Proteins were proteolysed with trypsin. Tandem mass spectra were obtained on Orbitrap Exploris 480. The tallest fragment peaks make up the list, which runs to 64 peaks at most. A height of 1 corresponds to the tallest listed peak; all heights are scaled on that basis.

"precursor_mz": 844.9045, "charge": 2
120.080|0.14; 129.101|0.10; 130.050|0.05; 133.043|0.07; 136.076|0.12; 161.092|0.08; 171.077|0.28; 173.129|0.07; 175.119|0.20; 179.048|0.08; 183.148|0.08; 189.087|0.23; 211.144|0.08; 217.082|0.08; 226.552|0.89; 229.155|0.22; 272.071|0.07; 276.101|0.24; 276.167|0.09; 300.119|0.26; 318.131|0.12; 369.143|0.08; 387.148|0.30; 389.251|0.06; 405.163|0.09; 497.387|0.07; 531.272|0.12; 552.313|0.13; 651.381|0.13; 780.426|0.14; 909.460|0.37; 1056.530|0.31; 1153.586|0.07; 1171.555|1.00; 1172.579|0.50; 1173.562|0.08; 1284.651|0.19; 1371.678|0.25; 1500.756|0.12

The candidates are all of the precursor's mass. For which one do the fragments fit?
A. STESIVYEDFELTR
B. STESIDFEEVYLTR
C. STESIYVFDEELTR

Candidate B. Compare the matched b and y ions: 9 for A, 14 for B and 9 for C.

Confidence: 99%
Ions assigned:
120.080	immonium F
136.076	immonium Y
161.092	a2
171.077	b2-H2O
175.119	y1
189.087	b2
217.082	internal ES
276.167	y2
300.119	b3-H2O
318.131	b3
387.148	b4-H2O
389.251	y3
405.163	b4
552.313	y4
651.381	y5
780.426	y6
909.460	y7
1056.530	y8
1171.555	y9
1284.651	y10
1371.678	y11